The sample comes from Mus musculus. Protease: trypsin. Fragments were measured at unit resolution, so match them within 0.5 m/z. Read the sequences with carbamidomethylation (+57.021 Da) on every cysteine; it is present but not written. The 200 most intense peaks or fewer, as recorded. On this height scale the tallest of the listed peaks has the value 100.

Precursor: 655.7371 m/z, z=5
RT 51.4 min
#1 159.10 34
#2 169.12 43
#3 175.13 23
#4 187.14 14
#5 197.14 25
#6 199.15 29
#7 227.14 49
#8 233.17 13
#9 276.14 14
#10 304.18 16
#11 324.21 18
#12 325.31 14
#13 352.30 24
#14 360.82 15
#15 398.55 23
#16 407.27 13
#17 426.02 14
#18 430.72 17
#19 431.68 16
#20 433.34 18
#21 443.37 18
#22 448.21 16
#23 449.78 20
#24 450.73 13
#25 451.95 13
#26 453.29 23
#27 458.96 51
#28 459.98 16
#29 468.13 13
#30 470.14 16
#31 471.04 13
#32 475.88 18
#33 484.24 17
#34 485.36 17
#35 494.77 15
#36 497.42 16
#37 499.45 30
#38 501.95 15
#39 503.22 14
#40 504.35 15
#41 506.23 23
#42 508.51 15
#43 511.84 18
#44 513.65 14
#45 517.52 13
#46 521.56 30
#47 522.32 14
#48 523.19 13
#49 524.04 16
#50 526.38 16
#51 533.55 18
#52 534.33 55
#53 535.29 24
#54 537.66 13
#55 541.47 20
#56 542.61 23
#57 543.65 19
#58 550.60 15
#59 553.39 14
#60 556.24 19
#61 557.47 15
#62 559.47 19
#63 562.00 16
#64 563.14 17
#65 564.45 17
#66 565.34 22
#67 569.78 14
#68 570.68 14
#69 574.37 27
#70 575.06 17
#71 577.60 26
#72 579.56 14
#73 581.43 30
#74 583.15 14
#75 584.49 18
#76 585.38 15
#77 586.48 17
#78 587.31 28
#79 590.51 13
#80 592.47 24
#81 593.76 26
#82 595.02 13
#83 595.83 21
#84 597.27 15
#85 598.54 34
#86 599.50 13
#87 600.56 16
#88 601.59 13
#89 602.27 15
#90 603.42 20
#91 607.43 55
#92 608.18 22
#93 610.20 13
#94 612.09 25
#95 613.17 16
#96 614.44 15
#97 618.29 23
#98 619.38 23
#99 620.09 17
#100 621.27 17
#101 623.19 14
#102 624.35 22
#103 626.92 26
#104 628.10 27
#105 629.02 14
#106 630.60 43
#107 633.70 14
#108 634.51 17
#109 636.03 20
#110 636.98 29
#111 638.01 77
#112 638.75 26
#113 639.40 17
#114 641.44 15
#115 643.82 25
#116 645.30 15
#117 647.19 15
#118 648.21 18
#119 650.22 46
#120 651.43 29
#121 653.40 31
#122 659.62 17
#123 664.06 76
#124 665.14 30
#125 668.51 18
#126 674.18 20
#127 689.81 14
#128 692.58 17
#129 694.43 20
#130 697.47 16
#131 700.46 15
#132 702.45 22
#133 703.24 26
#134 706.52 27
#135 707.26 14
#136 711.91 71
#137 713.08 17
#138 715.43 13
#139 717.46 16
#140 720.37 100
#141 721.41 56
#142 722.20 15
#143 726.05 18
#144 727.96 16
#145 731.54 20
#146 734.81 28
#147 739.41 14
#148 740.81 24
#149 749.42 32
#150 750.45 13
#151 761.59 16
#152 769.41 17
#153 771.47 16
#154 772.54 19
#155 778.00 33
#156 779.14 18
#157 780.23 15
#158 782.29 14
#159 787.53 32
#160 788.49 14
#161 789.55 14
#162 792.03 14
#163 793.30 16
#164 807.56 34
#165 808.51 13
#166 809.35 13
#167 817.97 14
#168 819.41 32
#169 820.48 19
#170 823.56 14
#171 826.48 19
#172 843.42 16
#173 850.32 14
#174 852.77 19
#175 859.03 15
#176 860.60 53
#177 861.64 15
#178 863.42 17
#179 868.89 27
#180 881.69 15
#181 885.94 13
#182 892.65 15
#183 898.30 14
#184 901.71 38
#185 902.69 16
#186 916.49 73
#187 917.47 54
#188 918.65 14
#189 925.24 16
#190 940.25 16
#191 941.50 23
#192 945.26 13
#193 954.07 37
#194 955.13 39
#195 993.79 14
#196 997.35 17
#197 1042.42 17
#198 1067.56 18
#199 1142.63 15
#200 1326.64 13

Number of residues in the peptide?
Number of residues: 28.

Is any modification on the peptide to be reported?
No, there is none to report.

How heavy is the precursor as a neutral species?
The value is 3273.649 Da, the product of (m/z − 1.00728) and 5.

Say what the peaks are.
175.13: y1 +R, 304.18: y2 +E, 534.33: y4 +TE, 720.37: y5 +W, 819.41: y6 +V, 916.49: y7 +P, 458.96: y7²⁺, 1142.63: y9 +PE, 407.27: b3 +RIH, 731.54: b6 +NPL, 860.60: b7 +E, 607.43: b10²⁺ +HSE, 1326.64: b11 +L, 664.06: b11²⁺, 954.07: b17²⁺, 711.91: b19³⁺ +PE, 618.29: b5 or y16³⁺, 1067.56: b9-NH3 or b19²⁺, 159.10: imm W, 535.29: y4+i, 721.41: y5+i, 820.48: y6+i, 861.64: b7+i, 917.47: y7+i

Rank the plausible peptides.
- RIHNPLEHSELPGKQGLPEPEPVWTEER 0.99

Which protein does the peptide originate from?
Leucine zipper protein 1 (Luzp1, Q8R4U7), residues 1030 to 1057.

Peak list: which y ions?
y1, y2, y4, y5, y6, y7 and y9.

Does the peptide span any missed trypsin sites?
2 in total, after R1 and K14.